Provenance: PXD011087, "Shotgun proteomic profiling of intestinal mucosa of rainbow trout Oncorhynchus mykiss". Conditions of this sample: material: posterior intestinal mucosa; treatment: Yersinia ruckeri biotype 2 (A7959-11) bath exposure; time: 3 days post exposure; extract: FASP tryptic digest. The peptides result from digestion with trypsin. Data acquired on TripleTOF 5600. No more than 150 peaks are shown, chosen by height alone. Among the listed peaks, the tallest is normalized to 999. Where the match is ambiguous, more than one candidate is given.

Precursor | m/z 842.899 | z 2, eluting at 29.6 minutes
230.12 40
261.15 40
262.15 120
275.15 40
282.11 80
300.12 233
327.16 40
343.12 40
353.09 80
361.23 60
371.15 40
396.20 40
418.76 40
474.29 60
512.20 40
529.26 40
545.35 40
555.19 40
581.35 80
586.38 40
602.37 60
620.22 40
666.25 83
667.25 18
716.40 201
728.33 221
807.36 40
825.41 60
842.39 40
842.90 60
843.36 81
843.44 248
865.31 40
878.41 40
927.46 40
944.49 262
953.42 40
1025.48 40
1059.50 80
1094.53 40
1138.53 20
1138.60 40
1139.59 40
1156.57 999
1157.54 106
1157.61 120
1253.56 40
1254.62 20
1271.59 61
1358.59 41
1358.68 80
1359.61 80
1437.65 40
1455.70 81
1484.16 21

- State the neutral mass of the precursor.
  A neutral mass of 1683.783 Da follows from (m/z − 1.00728) × 2.

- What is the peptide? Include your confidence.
  #1 TGAPSDPDNNNGALVSR 99%

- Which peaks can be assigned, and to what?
  y2+: 262.15
y5+: 545.35
y6+: 602.37
y7+: 716.40
y9+: 944.49
y10+: 1059.50
y11+: 1156.57
y12+: 1271.59
y14+: 1455.70
y14++: 728.33
b3+: 230.12
y9-NH3+: 927.46
y14-H2O+: 1437.65
precursor++: 842.90
PSD internal: 300.12
PSDPD internal: 512.20

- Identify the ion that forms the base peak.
  The m/z 1156.57 peak is y11+, meaning the last 11 residues (PDNNNGALVSR), charge 1+.